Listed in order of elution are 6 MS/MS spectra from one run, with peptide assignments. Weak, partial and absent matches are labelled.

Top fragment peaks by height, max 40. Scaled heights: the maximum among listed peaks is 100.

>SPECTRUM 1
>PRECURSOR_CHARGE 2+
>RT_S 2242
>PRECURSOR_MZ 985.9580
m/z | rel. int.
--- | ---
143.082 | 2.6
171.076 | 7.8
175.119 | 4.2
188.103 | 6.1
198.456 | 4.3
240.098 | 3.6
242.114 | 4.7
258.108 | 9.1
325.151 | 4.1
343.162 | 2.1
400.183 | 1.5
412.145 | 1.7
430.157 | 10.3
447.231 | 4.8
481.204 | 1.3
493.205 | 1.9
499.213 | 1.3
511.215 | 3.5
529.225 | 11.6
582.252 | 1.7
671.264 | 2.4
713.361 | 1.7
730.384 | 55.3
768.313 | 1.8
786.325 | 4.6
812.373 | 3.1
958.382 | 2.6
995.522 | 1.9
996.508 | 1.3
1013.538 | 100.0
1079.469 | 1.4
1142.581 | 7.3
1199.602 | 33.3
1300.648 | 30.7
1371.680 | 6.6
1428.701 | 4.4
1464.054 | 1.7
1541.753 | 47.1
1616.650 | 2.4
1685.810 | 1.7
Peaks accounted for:
175.12  y1+
447.23  y4+
730.38  y7+
1013.54  y10+
1142.58  y11+
1199.60  y12+
1300.65  y13+
1371.68  y14+
1428.70  y15+
1541.75  y16+
1685.81  y18+
430.16  b5+
671.26  b8+
958.38  b11+
713.36  y7-NH3+
995.52  y10-H2O+
996.51  y10-NH3+
412.15  b5-H2O+
258.11  a3+
143.08  internal-P[Oxidation]G-CO
171.08  internal-P[Oxidation]G
242.11  internal-P[Oxidation]GA
343.16  internal-P[Oxidation]GAT
400.18  internal-P[Oxidation]GATG
499.21  internal-P[Oxidation]GSP[Oxidation]GA
529.23  internal-P[Oxidation]GATGE
Possible identities:
  GDP[Oxidation]GSP[Oxidation]GATGEP[Oxidation]GLP[Oxidation]GLSGQR 70%
  something unlisted 30%

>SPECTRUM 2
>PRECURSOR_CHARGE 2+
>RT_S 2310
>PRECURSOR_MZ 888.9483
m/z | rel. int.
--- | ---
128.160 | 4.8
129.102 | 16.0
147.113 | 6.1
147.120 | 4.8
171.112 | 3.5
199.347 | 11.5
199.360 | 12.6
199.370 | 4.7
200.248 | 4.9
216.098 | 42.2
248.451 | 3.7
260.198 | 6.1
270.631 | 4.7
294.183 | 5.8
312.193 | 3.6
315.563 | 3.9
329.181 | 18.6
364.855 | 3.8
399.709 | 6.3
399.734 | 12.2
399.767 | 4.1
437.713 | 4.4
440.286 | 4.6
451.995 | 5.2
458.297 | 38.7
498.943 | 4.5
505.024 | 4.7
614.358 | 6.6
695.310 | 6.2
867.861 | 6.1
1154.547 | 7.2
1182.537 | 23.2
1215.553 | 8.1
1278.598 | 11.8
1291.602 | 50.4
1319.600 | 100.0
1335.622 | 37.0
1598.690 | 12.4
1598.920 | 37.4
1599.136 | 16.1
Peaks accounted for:
147.11  y1+
260.20  y2+
458.30  y4+
1278.60  y11+
1335.62  y12+
216.10  b2+
329.18  b3+
1182.54  b11+
1319.60  b12+
129.10  y1-H2O+
440.29  y4-H2O+
1154.55  a11+
1291.60  a12+
171.11  internal-IG
294.18  internal-PTL-H2O
312.19  internal-PTL
Possible identities:
  SQIIGPNGETYHPTLK with a sodium ion in place of a proton (+21.982 Da) (unlocalised) 90%

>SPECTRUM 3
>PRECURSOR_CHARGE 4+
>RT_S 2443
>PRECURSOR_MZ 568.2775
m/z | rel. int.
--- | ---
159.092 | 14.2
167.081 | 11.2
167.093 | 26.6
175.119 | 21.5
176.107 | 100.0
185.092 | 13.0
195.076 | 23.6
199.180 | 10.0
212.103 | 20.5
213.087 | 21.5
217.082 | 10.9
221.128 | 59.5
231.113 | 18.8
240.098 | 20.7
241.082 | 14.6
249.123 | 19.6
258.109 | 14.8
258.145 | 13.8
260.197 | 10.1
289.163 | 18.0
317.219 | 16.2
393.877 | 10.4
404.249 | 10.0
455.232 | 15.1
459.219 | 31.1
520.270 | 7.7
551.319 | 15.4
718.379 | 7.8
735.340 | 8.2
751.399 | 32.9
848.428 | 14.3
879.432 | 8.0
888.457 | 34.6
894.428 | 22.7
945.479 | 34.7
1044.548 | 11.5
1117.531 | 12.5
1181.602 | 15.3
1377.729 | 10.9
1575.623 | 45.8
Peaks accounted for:
260.20  y2+
317.22  y3+
404.25  y4+
551.32  y5+
751.40  y7+
945.48  y8+
1044.55  y9+
1181.60  y10+
1377.73  y12+
249.12  b2+
231.11  b2-H2O+
221.13  a2+
258.15  internal-SGL
Possible identities:
  FTQETDNGPVHVH[Carbamidomethyl]AEFSGLK 70%
  something unlisted 30%

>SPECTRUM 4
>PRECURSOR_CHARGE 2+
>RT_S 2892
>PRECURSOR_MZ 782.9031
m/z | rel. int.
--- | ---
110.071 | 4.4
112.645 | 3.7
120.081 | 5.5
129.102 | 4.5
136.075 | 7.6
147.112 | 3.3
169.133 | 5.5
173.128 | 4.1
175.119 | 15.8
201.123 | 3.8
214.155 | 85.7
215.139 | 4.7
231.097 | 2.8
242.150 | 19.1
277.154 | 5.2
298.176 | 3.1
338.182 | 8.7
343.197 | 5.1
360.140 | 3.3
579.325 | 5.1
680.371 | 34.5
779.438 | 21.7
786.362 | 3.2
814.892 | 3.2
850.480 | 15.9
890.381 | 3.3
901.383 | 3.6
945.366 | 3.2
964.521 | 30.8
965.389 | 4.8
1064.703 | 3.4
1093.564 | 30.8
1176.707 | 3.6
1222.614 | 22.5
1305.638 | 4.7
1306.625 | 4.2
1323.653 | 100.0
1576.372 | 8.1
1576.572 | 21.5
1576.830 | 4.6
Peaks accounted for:
175.12  y1+
338.18  y2+
579.33  y4+
680.37  y5+
779.44  y6+
850.48  y7+
964.52  y8+
1093.56  y9+
1222.61  y10+
1323.65  y11+
242.15  b2+
343.20  b3+
786.36  b7+
1305.64  y11-H2O+
1306.63  y11-NH3+
214.16  a2+
173.13  internal-VT-CO
201.12  internal-VT
215.14  internal-LT
231.10  internal-TE
277.15  internal-LY
360.14  internal-TEE
136.08  imm. Y
Possible identities:
  [Carbamidomethyl]-ALTEENAVTQLYR 60%
  something unlisted 40%

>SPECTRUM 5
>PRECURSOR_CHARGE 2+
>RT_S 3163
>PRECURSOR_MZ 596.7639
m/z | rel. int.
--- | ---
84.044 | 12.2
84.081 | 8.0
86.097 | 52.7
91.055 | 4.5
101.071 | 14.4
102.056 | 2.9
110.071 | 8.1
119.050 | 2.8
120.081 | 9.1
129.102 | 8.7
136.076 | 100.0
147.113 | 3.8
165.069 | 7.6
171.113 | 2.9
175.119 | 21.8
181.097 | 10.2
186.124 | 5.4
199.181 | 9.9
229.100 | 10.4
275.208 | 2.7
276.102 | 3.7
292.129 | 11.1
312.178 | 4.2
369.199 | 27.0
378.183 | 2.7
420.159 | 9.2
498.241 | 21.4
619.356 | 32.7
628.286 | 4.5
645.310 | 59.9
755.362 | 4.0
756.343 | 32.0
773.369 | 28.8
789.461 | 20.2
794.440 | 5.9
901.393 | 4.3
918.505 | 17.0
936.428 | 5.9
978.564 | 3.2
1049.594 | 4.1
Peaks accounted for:
175.12  y1+
312.18  y2+
369.20  y3+
498.24  y4+
645.31  y5+
773.37  y6+
936.43  y7+
420.16  b3+
628.29  y5-NH3+
755.36  y6-H2O+
756.34  y6-NH3+
378.18  y6-H2O++
229.10  a2+
292.13  internal-YQ
84.04  imm. E-H2O
86.10  imm. L/I
101.07  imm. Q
102.06  imm. E
110.07  imm. H
120.08  imm. F
136.08  imm. Y
Possible identities:
  C[Pyro-carbamidomethyl]LYQFEGHR 75%
  something unlisted 25%

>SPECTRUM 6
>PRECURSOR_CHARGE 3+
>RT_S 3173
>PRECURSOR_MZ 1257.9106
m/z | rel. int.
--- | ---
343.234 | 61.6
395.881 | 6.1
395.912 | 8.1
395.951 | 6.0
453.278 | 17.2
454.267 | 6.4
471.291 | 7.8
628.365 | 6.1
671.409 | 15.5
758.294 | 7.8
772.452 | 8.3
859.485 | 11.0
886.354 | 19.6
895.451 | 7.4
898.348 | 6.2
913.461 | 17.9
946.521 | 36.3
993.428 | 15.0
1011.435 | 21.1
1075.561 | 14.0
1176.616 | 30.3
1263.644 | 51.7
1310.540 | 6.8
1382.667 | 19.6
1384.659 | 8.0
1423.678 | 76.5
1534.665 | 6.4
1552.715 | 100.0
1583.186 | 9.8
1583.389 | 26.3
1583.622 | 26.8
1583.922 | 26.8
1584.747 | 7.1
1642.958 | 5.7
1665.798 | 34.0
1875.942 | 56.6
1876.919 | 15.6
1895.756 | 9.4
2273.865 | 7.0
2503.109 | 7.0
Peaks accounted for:
343.23  y3+
471.29  y4+
671.41  y6+
772.45  y7+
859.49  y8+
946.52  y9+
1075.56  y10+
1176.62  y11+
1263.64  y12+
1423.68  y13+
1552.72  y14+
1665.80  y15+
1875.94  y17+
898.35  b8+
1011.44  b9+
1310.54  b12+
453.28  y4-H2O+
454.27  y4-NH3+
913.46  b9-H3PO4+
993.43  b9-H2O+
628.37  internal-PTTSKL
Possible identities:
  TDS[Phospho]PTTSKLPSDNQTDQPLLEC[Carbamidomethyl]STESSTSLQPVK 60%
  TDSPTTS[Phospho]KLPSDNQTDQPLLEC[Carbamidomethyl]STESSTSLQPVK 15%
  TDSPT[Phospho]TSKLPSDNQTDQPLLEC[Carbamidomethyl]STESSTSLQPVK 5%
  TDSPTT[Phospho]SKLPSDNQTDQPLLEC[Carbamidomethyl]STESSTSLQPVK 5%
  something unlisted 15%

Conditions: Species sampled: Schistosoma mansoni. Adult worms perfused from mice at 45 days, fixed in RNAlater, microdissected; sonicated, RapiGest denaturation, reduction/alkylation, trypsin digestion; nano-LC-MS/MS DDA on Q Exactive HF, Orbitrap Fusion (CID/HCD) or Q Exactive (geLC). Experimental condition: material: esophageal fragment; time: adult, 45 days after mouse infection. The protein sample was treated with trypsin for digestion.